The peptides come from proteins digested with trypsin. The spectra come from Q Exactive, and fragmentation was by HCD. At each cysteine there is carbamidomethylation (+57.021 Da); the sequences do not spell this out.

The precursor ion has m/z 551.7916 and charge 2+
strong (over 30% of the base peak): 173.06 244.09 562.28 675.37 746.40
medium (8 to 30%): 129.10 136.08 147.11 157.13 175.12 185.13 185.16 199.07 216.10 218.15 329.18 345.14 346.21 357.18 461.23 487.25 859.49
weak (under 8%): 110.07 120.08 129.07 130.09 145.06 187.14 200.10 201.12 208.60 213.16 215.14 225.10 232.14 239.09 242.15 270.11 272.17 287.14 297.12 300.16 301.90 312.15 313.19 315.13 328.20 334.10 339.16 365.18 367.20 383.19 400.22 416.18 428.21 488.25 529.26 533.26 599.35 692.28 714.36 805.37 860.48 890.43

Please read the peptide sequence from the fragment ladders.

In neutral form, the 2+ precursor at m/z 551.7916 has a mass of 1101.569 Da.

y series, C-terminal end first, starting from the mass of water plus a proton (19.018):
y1 147.11: +128.09 = K
y2 218.15: +71.04 = A
y3 346.21: +128.06 = Q
y4 461.23: +115.02 = D
y5 562.28: +101.05 = T
y6 675.37: +113.09 = L/I
y7 746.40: +71.03 = A
y8 859.49: +113.09 = L/I
End of the y ladder to MH+: 243.09 = a mass that would fit D + Q, or E + N, or G + W

b series (read from the N-terminus; start 1.007, a proton):
b2 173.06: +172.05 = a mass that would fit D + G
b3 244.09: +71.03 = A
b4 357.18: +113.09 = L/I
b5 428.21: +71.03 = A

From these steps alone: (172.05 Da)ALALTDQAK. I and L are not distinguished.

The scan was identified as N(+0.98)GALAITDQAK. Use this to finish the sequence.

- N(+0.98)G: calculated 172.048, observed 172.05
Whole peptide: calculated 1101.567 Da, measured 1101.569.

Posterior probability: 99%
Assigned peaks: 147.11 is y1, 218.15 is y2, 346.21 is y3, 461.23 is y4, 562.28 is y5, 675.37 is y6, 746.40 is y7, 859.49 is y8, 173.06 is b2, 244.09 is b3, 357.18 is b4, 428.21 is b5, 129.10 is y1-H2O, 130.09 is y1-NH3, 201.12 is y2-NH3, 328.20 is y3-H2O, 329.18 is y3-NH3, 339.16 is b4-H2O, 145.06 is a2, 216.10 is a3, 400.22 is a5, 129.07 is int GA, 157.13 is int AL-CO, 185.13 is int AL, 187.14 is int IT-CO, 200.10 is int QA, 215.14 is int IT, 242.15 is int GAL, 313.19 is int GALA, 315.13 is int DQA, 345.14 is int TDQ, 416.18 is int TDQA